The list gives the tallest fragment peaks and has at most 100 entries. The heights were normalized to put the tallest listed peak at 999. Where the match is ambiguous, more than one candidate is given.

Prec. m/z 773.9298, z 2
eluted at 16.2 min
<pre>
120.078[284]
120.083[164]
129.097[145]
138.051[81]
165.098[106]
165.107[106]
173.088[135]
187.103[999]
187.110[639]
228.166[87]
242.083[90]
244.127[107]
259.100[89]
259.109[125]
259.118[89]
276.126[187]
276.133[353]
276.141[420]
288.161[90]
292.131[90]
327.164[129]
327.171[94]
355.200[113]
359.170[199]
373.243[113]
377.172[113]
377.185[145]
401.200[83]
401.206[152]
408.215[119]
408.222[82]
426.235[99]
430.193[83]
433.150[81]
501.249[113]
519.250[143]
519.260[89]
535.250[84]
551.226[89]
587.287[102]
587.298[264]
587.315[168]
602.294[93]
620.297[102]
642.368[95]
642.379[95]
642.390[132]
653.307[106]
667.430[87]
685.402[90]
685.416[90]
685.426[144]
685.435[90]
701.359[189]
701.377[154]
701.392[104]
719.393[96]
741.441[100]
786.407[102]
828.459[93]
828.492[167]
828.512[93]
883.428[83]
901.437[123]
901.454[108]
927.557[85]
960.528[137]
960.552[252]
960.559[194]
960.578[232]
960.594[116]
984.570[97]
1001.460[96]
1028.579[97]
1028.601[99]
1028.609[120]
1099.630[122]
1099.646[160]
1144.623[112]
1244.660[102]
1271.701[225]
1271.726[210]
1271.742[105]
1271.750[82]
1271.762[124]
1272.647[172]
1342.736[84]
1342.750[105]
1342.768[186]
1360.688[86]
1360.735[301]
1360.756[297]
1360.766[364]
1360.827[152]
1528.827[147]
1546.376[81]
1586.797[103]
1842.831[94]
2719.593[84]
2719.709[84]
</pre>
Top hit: FQTAATVKIPTTTPA, confident, 99%
Modifications: none; Precursor mass error: +3.1 ppm; Intensity explained: 29%; Bonds covered: 9 of 14; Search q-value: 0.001; Measured neutral mass: 1545.845 Da; Residues whose order the peaks leave open: F1-Q2, K8-I9, P10-T12, P14-A15
Fragment ions:
- 120.083: imm F
- 187.110: y2
- 244.127: internal-TAA
- 259.109: b2-NH3
- 276.133: b2
- 288.161: y3
- 359.170: b3-H2O
- 377.185: b3
- 401.206: internal-PTTT
- 501.249: b5-H2O
- 519.260: b5
- 587.298: y6
- 602.294: b6-H2O
- 620.297: b6
- 701.359: b7-H2O
- 719.393: b7
- 828.492: y8
- 927.557: y9
- 960.552: b9
- 1028.601: y10
- 1099.630: y11
- 1271.726: y13
- 1342.736: b13-H2O
- 1360.756: b13

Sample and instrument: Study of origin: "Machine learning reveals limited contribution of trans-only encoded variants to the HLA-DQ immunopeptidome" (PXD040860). Sample source (organism): Homo sapiens. Sample conditions: run type: fraction series; strain: IHW09060; material: HLA-homozygous B lymphoblastoid cells; medium: RPMI with 15% fetal bovine serum and sodium pyruvate; extract: HLA-DQ-bound peptides (SPVL3 antibody affinity eluate); fraction: RP-HPLC fraction 20. Which protease was used? None; the peptides were measured undigested. For these measurements the instrument was TripleTOF 5600.